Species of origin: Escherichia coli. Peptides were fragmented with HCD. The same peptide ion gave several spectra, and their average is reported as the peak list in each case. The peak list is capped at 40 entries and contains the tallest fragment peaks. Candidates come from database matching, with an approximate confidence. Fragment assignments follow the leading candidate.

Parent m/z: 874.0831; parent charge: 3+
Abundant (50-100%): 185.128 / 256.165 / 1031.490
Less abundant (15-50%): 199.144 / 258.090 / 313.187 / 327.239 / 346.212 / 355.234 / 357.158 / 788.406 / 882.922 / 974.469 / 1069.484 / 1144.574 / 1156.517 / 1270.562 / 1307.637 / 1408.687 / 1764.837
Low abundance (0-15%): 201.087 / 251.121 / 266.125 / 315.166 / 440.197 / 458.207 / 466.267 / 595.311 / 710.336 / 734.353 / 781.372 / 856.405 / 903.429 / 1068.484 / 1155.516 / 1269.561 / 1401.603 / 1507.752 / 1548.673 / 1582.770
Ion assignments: 185.128 b2 | 201.087 internal AE | 256.165 b3 | 258.090 internal PC[Carbamidomethyl] | 313.187 internal AAVA | 327.239 a4 | 355.234 b4 | 357.158 internal PC[Carbamidomethyl]V | 458.207 internal PC[Carbamidomethyl]VT | 734.353 internal PC[Carbamidomethyl]VTYI | 788.406 y7 | 856.405 b9 | 882.922 y16^2 | 903.429 y8 | 974.469 y9 | 1031.490 y10 | 1144.574 y11 | 1307.637 y12 | 1408.687 y13 | 1507.752 y14 | 1764.837 y16
ID: IAAVAEDGEPC[Carbamidomethyl]VTYIGADGAGH[Carbamidomethyl]YVK
Reliability: 80%
Other candidates: IAAVAEDGEPC[Carbamidomethyl]VTYIGADGAGHYVK[Carbamidomethyl] (15%)
Source protein: 6-phosphogluconate dehydrogenase, decarboxylating (gnd, P00350) | Position in protein: 159-183 | Organism: Escherichia coli